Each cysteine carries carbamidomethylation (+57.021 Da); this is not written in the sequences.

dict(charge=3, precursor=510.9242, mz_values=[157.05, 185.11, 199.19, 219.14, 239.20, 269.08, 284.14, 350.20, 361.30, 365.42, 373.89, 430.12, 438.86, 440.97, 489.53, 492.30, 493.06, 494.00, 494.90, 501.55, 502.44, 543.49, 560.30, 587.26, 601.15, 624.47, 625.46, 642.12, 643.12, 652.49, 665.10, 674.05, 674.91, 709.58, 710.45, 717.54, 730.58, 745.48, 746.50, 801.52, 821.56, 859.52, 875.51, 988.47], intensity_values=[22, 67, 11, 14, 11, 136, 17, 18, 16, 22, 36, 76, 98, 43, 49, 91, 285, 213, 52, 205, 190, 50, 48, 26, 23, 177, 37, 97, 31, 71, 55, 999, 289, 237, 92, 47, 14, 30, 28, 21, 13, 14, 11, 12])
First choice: LAVYHDSDSLPWK 99%
Modified residues: none; Chemical formula: C71H103N17O21; Precursor mass error: -0.4 ppm; Matched intensity: 40%; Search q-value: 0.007; Precursor neutral mass: 1529.751 Da
Peak identities: 157.05 a2, 185.11 b2, 284.14 b3, 430.12 y3, 624.47 y10++, 674.05 y11++, 709.58 y12++, 745.48 y6, 988.47 b9

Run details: The sample derives from Populus tremula x Populus alba. The peptides result from digestion with trypsin. The measurements were made on LTQ Orbitrap Velos. Fragment masses are of low resolution, good to about 0.5 m/z.